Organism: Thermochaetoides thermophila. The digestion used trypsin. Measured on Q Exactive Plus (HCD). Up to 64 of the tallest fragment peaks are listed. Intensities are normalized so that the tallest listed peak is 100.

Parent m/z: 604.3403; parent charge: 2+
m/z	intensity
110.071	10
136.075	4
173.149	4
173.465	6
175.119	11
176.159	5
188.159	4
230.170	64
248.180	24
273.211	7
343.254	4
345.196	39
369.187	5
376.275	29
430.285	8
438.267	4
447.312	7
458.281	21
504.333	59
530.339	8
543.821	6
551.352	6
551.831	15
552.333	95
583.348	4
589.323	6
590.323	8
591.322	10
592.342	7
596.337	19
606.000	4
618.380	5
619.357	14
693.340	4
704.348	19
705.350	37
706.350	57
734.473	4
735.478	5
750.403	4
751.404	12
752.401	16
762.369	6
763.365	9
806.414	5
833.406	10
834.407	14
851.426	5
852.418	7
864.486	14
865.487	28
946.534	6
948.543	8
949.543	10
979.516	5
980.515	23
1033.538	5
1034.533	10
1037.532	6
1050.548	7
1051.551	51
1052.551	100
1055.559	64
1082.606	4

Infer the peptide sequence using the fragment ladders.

Since the precursor at m/z 604.3403 has charge 2+, its neutral mass is 1206.666 Da.

y-ion series, C-terminus onward, starting at 19.018 (water plus a proton):
y1 376.275: +357.257 = K(+229.16)
y2 447.312: +71.037 = A
y3 504.333: +57.021 = G
y4 619.357: +115.024 = D
y5 750.403: +131.046 = M
Going from the last y ion to the whole peptide (MH+): 457.27 = a gap, perhaps D + L/I, or E + V, or M + P, after taking off the terminal +229.16

b series | from N-terminus | start H+ (1.007):
b1 345.196: +344.189 = D with the terminal +229.16
b2 458.281: +113.085 = L/I
b3 589.323: +131.042 = M
b4 704.348: +115.025 = D
Beyond the last b ion, up to the whole peptide (MH+, less water): 485.31 = a gap, perhaps K(+229.16) + Q

The assignment is [TMT6plex]-DLMDGAK[TMT6plex], and calculation gives its mass as 1206.668 Da. Caveat: nothing in these steps tells L from I.

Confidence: secure, 99%
Peak annotations: 230.17 is tag ion, 345.20 is b1, 376.28 is y1, 430.29 is a2, 447.31 is y2, 458.28 is b2, 504.33 is y3, 589.32 is b3, 619.36 is y4, 704.35 is b4, 750.40 is y5